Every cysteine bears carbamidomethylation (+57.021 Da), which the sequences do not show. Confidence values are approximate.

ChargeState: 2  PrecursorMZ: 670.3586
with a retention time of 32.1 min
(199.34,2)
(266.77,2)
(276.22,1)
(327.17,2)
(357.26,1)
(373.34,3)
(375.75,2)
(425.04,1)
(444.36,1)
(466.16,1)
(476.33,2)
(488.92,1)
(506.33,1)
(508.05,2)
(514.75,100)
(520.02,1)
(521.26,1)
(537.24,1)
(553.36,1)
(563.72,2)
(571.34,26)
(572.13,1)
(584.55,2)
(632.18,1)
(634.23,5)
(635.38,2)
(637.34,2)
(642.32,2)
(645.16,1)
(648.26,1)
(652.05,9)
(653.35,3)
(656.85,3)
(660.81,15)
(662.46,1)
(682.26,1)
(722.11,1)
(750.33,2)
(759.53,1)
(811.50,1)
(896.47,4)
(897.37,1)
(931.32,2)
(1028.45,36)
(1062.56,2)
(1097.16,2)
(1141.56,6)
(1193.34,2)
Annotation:
199.34	b2
476.33	y4
514.75	y10(2+)
571.34	y11(2+)
931.32	y9
1028.45	y10
1141.56	y11
Putative peptide: VVIPPGVSDEEAK (0.99)
Precursor error: -0.3 ppm
Explained intensity: 65%
Bond coverage: 4 of 12
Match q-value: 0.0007
Protein match: 1-Cys peroxiredoxin B (Os07g0638400, P0C5D1)
Organism: Oryza sativa
Observed mass: 1338.703 Da

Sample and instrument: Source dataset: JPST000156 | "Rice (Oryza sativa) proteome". Sample source (organism): Oryza sativa. The sample: material: undifferentiated cultured cells; extract: tryptic digest; fraction: SCX flow-through. Proteins were proteolysed with trypsin. Spectra were acquired by CID fragmentation; the instrument was LTQ Orbitrap. Fragment masses are of low resolution, good to about 0.5 m/z.